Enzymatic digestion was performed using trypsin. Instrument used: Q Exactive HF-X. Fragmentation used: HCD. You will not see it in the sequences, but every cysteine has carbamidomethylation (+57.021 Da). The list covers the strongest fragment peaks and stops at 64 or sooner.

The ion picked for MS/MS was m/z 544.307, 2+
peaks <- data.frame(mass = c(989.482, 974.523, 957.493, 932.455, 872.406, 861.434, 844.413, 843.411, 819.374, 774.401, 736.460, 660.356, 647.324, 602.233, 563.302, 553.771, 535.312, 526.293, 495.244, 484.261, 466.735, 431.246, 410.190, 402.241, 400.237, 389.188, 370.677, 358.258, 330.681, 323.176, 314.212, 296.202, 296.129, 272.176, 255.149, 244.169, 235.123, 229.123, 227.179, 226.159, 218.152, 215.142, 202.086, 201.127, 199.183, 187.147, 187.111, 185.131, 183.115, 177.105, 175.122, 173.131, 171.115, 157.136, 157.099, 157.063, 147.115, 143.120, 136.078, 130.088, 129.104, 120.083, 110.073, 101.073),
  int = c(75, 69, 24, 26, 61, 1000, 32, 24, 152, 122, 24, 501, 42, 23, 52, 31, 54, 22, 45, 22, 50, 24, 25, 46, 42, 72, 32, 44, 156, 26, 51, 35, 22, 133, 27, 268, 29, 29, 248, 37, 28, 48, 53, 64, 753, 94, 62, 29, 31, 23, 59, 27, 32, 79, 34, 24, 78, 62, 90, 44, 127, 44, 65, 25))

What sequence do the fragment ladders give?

The neutral mass of the precursor (m/z 544.307, 2+) is 1086.599 Da.

y series from the C-terminal end, starting value H2O + H+ (19.018):
y1 175.122: +156.104 = R
y2 272.176: +97.054 = P
y3 400.237: +128.061 = Q
y4 563.302: +163.065 = Y
y5 660.356: +97.054 = P
y6 774.401: +114.045 = N
y7 861.434: +87.033 = S
y8 974.523: +113.089 = L/I
Gap between the last y ion and the whole peptide (MH+): 113.08 = L/I

b series, N-terminal end first, starting from the mass of a proton (1.007):
b2 227.179: +226.172 = tentatively L/I + L/I
b3 314.212: +87.033 = S

The spectrum matches IISNPYQPR, whose calculated mass is 1086.582 Da. Telling L from I takes more than these masses.

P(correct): 0.99
Peak identities: 861.434 [y7], 199.183 [a2], 660.356 [y5], 227.179 [b2], 330.681 [y5²⁺], 272.176 [y2], 774.401 [y6], 136.078 [immonium Y], 389.188 [int(PYQ)], 974.523 [y8], 201.127 [int(IS)], 175.122 [y1], 202.086 [int(SN)], 563.302 [y4], 314.212 [b3], 400.237 [y3], 296.202 [b3-H2O], 844.413 [y7-NH3], 183.115 [int(IS-H2O)], 255.149 [y2-NH3], 173.131 [int(IS-CO)], 101.073 [immonium Q], 957.493 [y8-NH3]